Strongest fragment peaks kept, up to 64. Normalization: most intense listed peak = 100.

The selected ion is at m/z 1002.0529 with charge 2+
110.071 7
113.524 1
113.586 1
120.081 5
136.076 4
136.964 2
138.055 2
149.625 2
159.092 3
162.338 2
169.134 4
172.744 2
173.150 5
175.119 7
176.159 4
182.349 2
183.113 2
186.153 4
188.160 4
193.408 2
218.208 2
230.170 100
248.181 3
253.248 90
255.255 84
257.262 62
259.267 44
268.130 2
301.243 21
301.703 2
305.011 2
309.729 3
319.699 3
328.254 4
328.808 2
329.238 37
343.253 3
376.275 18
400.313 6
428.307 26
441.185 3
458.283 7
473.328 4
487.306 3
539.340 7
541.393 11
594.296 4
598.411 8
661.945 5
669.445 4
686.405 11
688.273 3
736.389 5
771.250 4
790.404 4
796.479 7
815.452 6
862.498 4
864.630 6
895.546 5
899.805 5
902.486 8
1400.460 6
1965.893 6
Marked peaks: 120.081 [immonium F], 136.076 [immonium Y], 230.170 [tag ion], 301.243 [a1], 329.238 [b1], 376.275 [y1], 400.313 [a2], 428.307 [b2], 539.340 [y2], 541.393 [b3], 598.411 [b4], 686.405 [y3], 796.479 [b6-CH4SO], 815.452 [y4], 895.546 [b7-CH4SO], 902.486 [y5]
Hits:
  [TMT6plex]-VVIGM[Oxidation]DVAASEFYK[TMT6plex], 0.99
Elemental formula: C86[13C]8H149N17[15N]2O26S; Theoretical neutral mass: 2002.0851 Da; Share of listed intensity explained: 39%; Backbone bonds with an ion: 9 of 13; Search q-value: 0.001; Source protein: phosphopyruvate hydratase (KIW84_031434, A0A9D4XT24); Species: Pisum sativum; Neutral mass: 2002.091 Da

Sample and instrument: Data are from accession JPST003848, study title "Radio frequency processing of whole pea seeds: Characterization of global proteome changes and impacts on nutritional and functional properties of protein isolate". The sample was sourced from Lathyrus oleraceus subsp. oleraceus. Sample details: material: seed protein isolate. The digestion used trypsin. Run on Q Exactive.